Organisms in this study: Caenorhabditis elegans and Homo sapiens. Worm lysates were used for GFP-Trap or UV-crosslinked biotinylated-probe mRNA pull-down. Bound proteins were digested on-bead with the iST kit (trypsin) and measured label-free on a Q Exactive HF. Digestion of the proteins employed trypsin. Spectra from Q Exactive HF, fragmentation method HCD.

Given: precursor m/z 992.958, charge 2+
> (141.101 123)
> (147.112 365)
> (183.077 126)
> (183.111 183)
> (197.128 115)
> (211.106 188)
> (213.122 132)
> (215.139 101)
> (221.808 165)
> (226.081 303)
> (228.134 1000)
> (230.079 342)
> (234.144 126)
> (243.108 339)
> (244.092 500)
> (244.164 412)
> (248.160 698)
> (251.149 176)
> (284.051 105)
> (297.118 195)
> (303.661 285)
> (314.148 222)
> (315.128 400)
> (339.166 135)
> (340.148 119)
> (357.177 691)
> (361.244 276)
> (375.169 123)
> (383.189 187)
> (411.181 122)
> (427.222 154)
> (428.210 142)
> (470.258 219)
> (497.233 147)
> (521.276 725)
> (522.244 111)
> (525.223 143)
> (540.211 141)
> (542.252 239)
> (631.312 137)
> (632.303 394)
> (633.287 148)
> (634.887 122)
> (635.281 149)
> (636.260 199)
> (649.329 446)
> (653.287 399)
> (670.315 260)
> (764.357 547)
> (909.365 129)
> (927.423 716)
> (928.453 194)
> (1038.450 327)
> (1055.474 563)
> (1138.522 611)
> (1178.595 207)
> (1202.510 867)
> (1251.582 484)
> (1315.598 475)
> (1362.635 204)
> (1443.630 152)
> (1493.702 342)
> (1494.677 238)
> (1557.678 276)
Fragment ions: y1 +K at 147.112, y2 +T at 248.160, y3 +L at 361.244, y4 +C(cam) at 521.276, y5 +Q at 649.329, y6 +D at 764.357, y7 +Y at 927.423, y8 +Q at 1055.474, y9 +M(ox) at 1202.510, y10 +L at 1315.598, y12 +NQ at 1557.678, b2 +IN at 228.134, b3 +E at 357.177, b4 +A at 428.210, b5 +N at 542.252, b6 +Q at 670.315, y5-H2O at 631.312, y5-NH3 at 632.303, y8-NH3 at 1038.450, y9-CH4SO at 1138.522, y12-CH4SO at 1493.702, b2-NH3 at 211.106, b3-H2O at 339.166, b3-NH3 at 340.148, b4-NH3 at 411.181, b5-NH3 at 525.223, b6-NH3 at 653.287, LT-H2O internal at 197.128, LT internal at 215.139, NE-H2O internal at 226.081, NQ internal at 243.108, NE internal at 244.092, NEA-H2O internal at 297.118, NEA internal at 315.128, C(cam)LT internal at 375.169
Match: INEANQLM(ox)QYDQC(cam)LTK (high)
Elemental formula: C82H133N23O30S2
Calculated monoisotopic mass: 1983.9030 Da
Explained intensity: 70%
Cleavages seen: 14 of 15
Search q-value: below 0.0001
From protein: N-acetylgalactosaminyltransferase 7 (GALNT7, Q86SF2)
Species: Homo sapiens
Neutral mass: 1983.901 Da